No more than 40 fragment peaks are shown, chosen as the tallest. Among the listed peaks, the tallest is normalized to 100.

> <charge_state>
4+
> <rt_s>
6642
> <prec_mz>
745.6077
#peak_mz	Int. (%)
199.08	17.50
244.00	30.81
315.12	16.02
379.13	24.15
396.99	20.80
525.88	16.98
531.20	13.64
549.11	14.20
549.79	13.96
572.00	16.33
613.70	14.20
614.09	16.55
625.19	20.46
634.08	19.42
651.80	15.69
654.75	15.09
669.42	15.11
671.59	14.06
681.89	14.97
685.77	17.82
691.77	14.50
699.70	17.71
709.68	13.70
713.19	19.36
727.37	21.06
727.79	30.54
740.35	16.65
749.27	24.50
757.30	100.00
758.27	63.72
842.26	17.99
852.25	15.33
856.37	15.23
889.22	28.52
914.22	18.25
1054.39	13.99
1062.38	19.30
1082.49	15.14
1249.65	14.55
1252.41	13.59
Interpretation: DGAADRYFQEDNTANVDKLVPEGIEGR
Probability correct: 0.90
PTMs: none
Molecular formula: C126H195N37O47
Precursor error: +0.4 ppm
Bonds covered: 9 of 26
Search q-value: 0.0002
Protein's organism: Cupriavidus necator
Precursor neutral mass: 2978.402 Da
Residues the ladder does not order: D1-A3, D5-Y7, F8-E10, D11-N12, T13-A14, N15-L19, P21-E22, G23-R27
Fragment assignments: 531.20 (y5); 757.30 (y7); 379.13 (y7^2); 856.37 (y8); 713.19 (y13^2); 914.22 (y17^2); 889.22 (y23^3); 244.00 (b3); 315.12 (b4); 749.27 (b7); 691.77 (b12^2); 1062.38 (b19^2); 758.27 (y7 iso1)

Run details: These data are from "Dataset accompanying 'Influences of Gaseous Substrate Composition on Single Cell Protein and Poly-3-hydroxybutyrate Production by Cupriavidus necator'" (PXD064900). Species sampled: Cupriavidus necator H16. Cell lysis and trypsin digestion by pressure cycling; nanoLC 240 min on Ultimate 3000 with Orbitrap Fusion Lumos, data-dependent OT-IT acquisition; label-free quantification in Proteome Discoverer. Sample conditions: strain: H16 (ATCC 17699); material: cell pellet; medium: defined minimal medium DSM 55 modified. The peptides come from proteins digested with trypsin. Spectra from Orbitrap Fusion Lumos. Fragment m/z values are accurate only to about 0.5.